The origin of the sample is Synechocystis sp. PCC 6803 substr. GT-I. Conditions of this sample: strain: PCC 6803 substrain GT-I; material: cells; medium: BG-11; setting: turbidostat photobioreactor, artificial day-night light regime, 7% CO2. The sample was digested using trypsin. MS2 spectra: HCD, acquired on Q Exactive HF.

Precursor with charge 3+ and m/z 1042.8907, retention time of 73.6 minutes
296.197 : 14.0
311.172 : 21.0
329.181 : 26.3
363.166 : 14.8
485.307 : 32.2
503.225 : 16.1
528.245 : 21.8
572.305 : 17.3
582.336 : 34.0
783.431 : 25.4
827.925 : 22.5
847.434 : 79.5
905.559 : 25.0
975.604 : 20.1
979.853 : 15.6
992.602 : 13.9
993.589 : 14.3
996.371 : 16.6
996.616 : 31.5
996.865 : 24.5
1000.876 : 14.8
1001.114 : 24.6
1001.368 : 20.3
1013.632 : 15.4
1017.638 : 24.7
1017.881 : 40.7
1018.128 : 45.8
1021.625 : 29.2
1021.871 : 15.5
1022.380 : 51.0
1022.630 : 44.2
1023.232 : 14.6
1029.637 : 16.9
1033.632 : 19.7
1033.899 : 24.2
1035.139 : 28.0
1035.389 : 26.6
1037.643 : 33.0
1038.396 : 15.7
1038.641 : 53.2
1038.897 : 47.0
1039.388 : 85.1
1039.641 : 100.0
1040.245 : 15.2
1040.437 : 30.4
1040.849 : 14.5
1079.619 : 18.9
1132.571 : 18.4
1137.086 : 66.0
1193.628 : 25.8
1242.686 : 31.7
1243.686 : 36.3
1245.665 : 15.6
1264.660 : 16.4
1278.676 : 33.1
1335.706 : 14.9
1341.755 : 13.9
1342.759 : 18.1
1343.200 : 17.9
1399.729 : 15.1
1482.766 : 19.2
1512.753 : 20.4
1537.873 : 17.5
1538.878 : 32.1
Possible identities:
  LSQLEGIIPALETAHAFAYLETLC(cam)PQLK | 0.90
Modified residues: carbamidomethylation on C24 | Molecular formula: C143H228N34O42S | Theoretical neutral mass: 3125.6471 Da | Cleavages seen: 9 of 27 | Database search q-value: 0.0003 | Organism: Synechocystis sp. | Neutral mass: 3125.650 Da | Order taken from the database: L1-Q3, G6-I7, P9-A16, Y19-C24, P25-K28
Fragment annotation:
y_4: 485.307
y_10: 1264.660
y_11: 1335.706
y_12: 1482.766
y_20++: 1137.086
y_21++: 1193.628
y_23++: 1278.676
y_24++: 1343.200
b_3: 329.181
b_3-H2O: 311.172